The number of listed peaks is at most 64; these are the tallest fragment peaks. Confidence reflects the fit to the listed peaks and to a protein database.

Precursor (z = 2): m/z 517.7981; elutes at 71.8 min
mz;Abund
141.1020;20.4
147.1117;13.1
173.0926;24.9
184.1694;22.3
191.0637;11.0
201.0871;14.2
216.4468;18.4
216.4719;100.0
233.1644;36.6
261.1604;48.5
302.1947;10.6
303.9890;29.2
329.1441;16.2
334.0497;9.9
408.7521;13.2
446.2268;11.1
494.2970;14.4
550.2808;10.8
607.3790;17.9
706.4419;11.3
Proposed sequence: AEQVISFLK (confidence 0.99)
Monoisotopic mass: 1033.5808 Da; Intensity explained: 28%; Cleavages seen: 5 of 8; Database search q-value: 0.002; Source protein: Serine/threonine-protein phosphatase 6 regulatory subunit 2 isoform X1 (ppp6r2b, A0AC58HWN3); Location: 136-144; Species: Danio rerio
Peak labels: y1 at 147.1117, a2 at 173.0926, b2 at 201.0871, b3 at 329.1441, y7-H2O++ at 408.7521, y4 at 494.2970, y5 at 607.3790, y6 at 706.4419

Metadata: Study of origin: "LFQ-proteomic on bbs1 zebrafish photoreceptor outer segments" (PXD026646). The origin of the sample is Danio rerio. The sample: material: photoreceptor outer segments (retina); genotype: bbs1 knockout; time: adult, 5 months; extract: sucrose gradient enriched outer segments. Proteolysis: trypsin. How were the spectra acquired? On Q Exactive HF, using HCD.